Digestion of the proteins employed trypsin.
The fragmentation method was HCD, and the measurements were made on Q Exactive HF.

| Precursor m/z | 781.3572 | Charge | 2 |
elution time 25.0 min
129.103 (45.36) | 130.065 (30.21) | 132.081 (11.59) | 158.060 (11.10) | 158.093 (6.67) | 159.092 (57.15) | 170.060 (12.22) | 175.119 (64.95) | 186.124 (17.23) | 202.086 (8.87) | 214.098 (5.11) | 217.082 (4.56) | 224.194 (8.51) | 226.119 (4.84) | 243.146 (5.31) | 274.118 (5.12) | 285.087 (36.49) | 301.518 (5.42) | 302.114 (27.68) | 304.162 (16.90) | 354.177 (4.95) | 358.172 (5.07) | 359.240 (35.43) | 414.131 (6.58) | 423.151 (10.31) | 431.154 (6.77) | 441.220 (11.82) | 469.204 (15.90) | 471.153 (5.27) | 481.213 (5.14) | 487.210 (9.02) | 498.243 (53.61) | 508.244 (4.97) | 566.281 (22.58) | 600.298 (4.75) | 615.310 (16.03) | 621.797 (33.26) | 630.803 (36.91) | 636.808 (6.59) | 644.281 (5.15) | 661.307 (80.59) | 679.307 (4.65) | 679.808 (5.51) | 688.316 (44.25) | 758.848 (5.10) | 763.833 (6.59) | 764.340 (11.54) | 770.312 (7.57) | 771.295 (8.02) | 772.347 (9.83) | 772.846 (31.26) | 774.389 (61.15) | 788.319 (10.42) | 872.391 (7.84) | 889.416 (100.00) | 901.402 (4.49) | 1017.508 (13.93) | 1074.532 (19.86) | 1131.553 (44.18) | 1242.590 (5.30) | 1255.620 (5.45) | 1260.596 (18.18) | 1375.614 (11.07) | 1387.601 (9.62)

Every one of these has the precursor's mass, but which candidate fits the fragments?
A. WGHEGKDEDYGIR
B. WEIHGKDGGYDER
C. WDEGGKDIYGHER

C, sequence WDEGGKDIYGHER.

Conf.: 99%
Fragment annotation: 889.416 = y7 | 661.307 = y5 | 175.119 = y1 | 774.389 = y6 | 159.092 = immonium W | 498.243 = y4 | 688.316 = y12++ | 1131.553 = y10 | 630.803 = y11++ | 621.797 = y11-H2O++ | 772.846 = precursor-NH3++ | 302.114 = b2 | 566.281 = y10++ | 1074.532 = y9 | 1260.596 = y11 | 186.124 = internal GK | 304.162 = y2 | 1017.508 = y8 | 441.220 = y3 | 1375.614 = y12 | 788.319 = b7 | 772.347 = precursor-H2O++ | 1387.601 = b12 | 771.295 = b7-NH3 | 872.391 = y7-NH3 | 770.312 = b7-H2O | 431.154 = b3 | 158.093 = y1-NH3 | 679.808 = y12-NH3++ | 243.146 = internal GGK | 1242.590 = y11-H2O | 644.281 = y5-NH3 | 481.213 = y4-NH3 | 274.118 = a2 | 358.172 = internal GGKD | 679.307 = y12-H2O++ | 901.402 = b8